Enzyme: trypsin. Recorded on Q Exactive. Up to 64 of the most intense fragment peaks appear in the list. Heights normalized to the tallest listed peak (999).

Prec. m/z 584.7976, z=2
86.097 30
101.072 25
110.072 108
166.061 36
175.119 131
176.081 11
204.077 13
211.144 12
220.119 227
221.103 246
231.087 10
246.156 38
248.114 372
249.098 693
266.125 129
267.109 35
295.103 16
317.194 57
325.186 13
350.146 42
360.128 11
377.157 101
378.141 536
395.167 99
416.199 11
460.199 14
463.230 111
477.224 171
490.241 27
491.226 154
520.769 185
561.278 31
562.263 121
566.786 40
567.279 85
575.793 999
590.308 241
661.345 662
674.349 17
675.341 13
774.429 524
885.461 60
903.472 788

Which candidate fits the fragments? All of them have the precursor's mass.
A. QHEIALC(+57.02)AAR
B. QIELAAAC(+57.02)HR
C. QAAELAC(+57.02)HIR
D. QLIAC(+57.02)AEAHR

QHEIALC(+57.02)AAR, option A. Tally of matched b and y ions: 11 for A, 2 for B, 2 for C and 2 for D.

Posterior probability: 99%
Peak assignments: imm L/I 86.097; a1 101.072; imm H 110.072; y1 175.119; y2 246.156; b2-H2O 248.114; b2-NH3 249.098; b2 266.125; internal HE 267.109; y3 317.194; b3-H2O 377.157; b3-NH3 378.141; b3 395.167; internal ALC(+57.02)A 416.199; y4-NH3 460.199; y4 477.224; b4-H2O 490.241; b4-NH3 491.226; y9++ 520.769; b5-H2O 561.278; b5-NH3 562.263; precursor-H2O++ 575.793; y5 590.308; y6 661.345; b6-NH3 675.341; y7 774.429; y8-H2O 885.461; y8 903.472